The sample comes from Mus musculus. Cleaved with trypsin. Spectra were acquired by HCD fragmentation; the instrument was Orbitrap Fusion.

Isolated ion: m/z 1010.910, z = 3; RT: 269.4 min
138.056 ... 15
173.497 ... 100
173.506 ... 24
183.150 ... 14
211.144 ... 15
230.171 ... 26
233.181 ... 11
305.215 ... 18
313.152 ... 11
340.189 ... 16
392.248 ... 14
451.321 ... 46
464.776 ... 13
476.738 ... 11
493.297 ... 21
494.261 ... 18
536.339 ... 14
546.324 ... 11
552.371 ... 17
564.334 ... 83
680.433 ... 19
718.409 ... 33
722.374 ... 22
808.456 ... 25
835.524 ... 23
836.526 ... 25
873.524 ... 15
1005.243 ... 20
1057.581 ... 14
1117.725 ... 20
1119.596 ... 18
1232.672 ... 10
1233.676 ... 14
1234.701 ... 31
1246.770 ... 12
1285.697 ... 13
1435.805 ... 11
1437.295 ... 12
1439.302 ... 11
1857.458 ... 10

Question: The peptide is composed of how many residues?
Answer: A total of 20 residues.

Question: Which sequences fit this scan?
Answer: [TMTpro]-STAPGPLELDLTGDLESFK[TMTpro]K[TMTpro]
ID confidence: very high, 99%

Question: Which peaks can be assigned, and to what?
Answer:
m/z 183.15: internal PL-CO
m/z 211.14: internal PL
m/z 305.22: intact tag
m/z 340.19: internal PLE
m/z 392.25: b1+
m/z 451.32: y1+
m/z 493.30: b2+
m/z 494.26: internal PGPLE
m/z 536.34: a3+
m/z 546.32: b3-H2O+
m/z 564.33: b3+
m/z 680.43: y6++
m/z 718.41: b5+
m/z 873.52: y10++
m/z 1005.24: precursor-NH3+++
m/z 1057.58: b8+
m/z 1117.73: y4+
m/z 1246.77: y5+
m/z 1285.70: b10+

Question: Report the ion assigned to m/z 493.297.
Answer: The annotation at m/z 493.297 is b2+, which stands for the first 2 residues (ST), charge 1+.